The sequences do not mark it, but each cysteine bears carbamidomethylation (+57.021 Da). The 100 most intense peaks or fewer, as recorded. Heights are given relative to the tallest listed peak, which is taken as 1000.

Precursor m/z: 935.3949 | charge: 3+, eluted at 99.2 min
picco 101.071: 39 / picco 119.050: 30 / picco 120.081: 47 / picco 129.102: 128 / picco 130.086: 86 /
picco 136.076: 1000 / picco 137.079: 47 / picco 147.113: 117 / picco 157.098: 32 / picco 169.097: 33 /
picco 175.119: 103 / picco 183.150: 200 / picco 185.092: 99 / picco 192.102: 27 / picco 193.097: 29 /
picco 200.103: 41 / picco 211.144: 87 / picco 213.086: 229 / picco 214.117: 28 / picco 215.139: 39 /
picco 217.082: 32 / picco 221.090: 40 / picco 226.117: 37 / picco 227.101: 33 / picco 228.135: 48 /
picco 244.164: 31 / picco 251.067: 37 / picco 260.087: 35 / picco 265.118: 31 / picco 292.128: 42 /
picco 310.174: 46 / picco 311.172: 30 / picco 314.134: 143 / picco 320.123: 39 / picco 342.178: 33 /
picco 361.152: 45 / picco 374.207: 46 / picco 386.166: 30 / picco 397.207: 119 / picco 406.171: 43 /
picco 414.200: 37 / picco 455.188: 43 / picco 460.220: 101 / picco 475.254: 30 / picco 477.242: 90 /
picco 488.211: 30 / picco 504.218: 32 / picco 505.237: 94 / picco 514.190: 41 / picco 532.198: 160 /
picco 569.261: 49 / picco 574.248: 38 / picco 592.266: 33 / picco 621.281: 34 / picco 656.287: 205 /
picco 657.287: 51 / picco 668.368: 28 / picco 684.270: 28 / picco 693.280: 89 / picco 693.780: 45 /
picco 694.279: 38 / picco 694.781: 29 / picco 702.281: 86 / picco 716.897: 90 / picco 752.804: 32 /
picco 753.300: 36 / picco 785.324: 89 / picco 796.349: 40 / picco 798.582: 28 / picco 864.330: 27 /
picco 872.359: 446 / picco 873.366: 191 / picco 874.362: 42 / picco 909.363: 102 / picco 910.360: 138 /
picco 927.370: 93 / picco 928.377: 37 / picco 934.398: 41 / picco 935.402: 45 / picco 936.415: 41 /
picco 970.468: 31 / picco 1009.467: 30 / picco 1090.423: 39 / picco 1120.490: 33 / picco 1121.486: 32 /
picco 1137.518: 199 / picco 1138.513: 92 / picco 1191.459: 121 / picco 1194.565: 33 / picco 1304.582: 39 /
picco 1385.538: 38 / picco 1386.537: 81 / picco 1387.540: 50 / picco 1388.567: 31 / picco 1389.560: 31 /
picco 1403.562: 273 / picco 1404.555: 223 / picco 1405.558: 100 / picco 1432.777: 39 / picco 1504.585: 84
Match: YGANVDGYSPIYTPDTW[+31.9898]SESGDSYK
Assignment confidence: strong, 90%
Other contenders: none close
Formula: C124H170N28O47 | Calculated monoisotopic mass: 2803.1773 Da | Error: -5.1 ppm | Matched intensity: 80% | Bonds covered: 17 of 24 | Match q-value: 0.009 | Observed mass: 2803.163 Da | Residues whose order the peaks leave open: Y1-G2, D6-S9, P10-I11, P14-D15, G21-D22
Marked peaks: 129.102 = y(1)-18, 130.086 = y(1)-17, 136.076 = imm Y, 137.079 = imm Y isotope, 147.113 = y(1), 157.098 = internal-SP-28, 183.150 = internal-PI-28, 185.092 = internal-SP, 193.097 = a(2), 211.144 = internal-PI, 213.086 = internal-PD, 214.117 = internal-NV, 217.082 = internal-DT, 221.090 = b(2), 260.087 = internal-SGD, 265.118 = internal-YT, 292.128 = b(3), 310.174 = y(2), 314.134 = internal-TPD, 320.123 = internal-TW[+31.9898], 342.178 = internal-GANV, 374.207 = internal-PIY, 386.166 = internal-NVDG, 397.207 = y(3), 406.171 = b(4), 475.254 = internal-PIYT, 477.242 = a(5), 488.211 = b(5)-17, 505.237 = b(5), 532.198 = internal-PDTW[+31.9898], 569.261 = y(5), 656.287 = y(6), 657.287 = y(6) isotope, 693.280 = y(12)-18^2, 693.780 = y(12)-18^2 isotope, 694.279 = y(12)-18^2 2nd isotope, 694.781 = y(12)-18^2 3rd isotope, 702.281 = y(12)^2, 752.804 = y(13)^2, 753.300 = y(13)^2 isotope, 785.324 = y(7), 872.359 = y(8), 873.366 = y(8) isotope, 874.362 = y(8) 2nd isotope, 909.363 = b(9)-18, 910.360 = b(9)-17, 927.370 = b(9), 928.377 = b(9) isotope, 1090.423 = y(9), 1120.490 = b(11)-17, 1121.486 = b(11)-17 isotope, 1137.518 = b(11), 1138.513 = b(11) isotope, 1191.459 = y(10), 1385.538 = y(12)-18, 1386.537 = y(12)-17, 1387.540 = y(12)-17 isotope, 1403.562 = y(12), 1404.555 = y(12) isotope, 1405.558 = y(12) 2nd isotope, 1504.585 = y(13)

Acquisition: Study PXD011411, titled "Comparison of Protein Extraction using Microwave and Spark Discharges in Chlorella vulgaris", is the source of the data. Species sampled: Chlorella vulgaris. The sample: material: whole cells; treatment: spark discharge; extract: pellet; time: directly processed. Digestion was done with trypsin. Instrument and fragmentation method: Q Exactive, HCD.